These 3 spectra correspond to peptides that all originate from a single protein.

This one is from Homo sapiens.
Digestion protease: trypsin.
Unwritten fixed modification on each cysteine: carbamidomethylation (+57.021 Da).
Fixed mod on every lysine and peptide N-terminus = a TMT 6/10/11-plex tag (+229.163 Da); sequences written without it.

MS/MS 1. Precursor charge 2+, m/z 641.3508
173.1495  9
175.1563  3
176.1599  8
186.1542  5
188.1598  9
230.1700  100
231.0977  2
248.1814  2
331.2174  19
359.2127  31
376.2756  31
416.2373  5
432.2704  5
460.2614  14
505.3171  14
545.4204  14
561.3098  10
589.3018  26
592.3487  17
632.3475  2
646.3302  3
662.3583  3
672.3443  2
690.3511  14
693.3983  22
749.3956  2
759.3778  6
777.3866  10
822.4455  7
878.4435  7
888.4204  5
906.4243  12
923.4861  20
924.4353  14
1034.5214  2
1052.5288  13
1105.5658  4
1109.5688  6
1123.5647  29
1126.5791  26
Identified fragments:
ion	m/z
intact tag	230.1700
b1	359.2127
y1	376.2756
b3	589.3018
y4	693.3983
y6	923.4861
a1	331.2174
y3	592.3487
b2	460.2614
y2	505.3171
b4	690.3511
b6	906.4243
b5	777.3866
a3	561.3098
y5	822.4455
b5-H2O	759.3778
b6-H2O	888.4204
a2	432.2704
a4	662.3583
internal TE	231.0977
precursor-H2O²⁺	632.3475
b4-H2O	672.3443
Call: ETETSEK
ID confidence: 0.98
Competing matches: none

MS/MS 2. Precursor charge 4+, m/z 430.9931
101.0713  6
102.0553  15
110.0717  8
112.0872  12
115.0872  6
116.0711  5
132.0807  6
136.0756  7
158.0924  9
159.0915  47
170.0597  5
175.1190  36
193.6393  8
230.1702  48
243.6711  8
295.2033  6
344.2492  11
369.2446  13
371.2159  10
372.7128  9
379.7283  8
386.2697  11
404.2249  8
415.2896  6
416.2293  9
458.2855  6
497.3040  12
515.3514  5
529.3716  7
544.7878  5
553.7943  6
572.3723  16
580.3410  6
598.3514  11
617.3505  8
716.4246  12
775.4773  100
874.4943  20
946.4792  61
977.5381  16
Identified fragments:
ion	m/z
y4	775.4773
b6	946.4792
intact tag	230.1702
imm W	159.0915
y1	175.1190
y6	977.5381
y3-NH3	572.3723
imm E	102.0553
b2-NH3	497.3040
imm R-NH3	112.0872
b1	386.2697
b3-NH3	598.3514
b4²⁺	372.7128
b5²⁺	416.2293
y1-NH3	158.0924
y4-NH3²⁺	379.7283
b1²⁺	193.6393
y7²⁺	553.7943
internal GK	415.2896
imm Q	101.0713
y3²⁺	295.2033
y2-NH3	515.3514
y7-H2O²⁺	544.7878
Call: RQTESDWGKR
ID confidence: 0.99
Competing matches: none

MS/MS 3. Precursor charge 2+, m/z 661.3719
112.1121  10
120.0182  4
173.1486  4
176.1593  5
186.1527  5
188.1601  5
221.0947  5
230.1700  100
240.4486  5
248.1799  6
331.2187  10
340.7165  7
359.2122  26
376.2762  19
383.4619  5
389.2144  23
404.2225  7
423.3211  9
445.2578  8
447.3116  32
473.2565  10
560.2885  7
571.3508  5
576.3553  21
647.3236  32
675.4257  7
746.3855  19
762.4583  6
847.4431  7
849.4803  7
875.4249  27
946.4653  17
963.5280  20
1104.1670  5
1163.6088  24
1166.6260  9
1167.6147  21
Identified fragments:
ion	m/z
intact tag	230.1700
y2	447.3116
b4	647.3236
b6	875.4249
b1	359.2122
y3	576.3553
y7	963.5280
b5	746.3855
y1	376.2762
b7	946.4653
b2	473.2565
a1	331.2187
a2	445.2578
b3	560.2885
y6	849.4803
y4	675.4257
y5	762.4583
Call: ENSSVEAK
ID confidence: 0.99
Competing matches: none

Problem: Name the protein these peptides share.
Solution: Cyclin-dependent kinase 12 (CDK12, Q9NYV4).

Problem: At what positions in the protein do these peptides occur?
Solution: ENSSVEAK (431-438), ETETSEK (517-523), RQTESDWGKR (713-722).

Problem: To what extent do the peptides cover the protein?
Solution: The sequence coverage is 25 of 1490 residues, equal to 2%.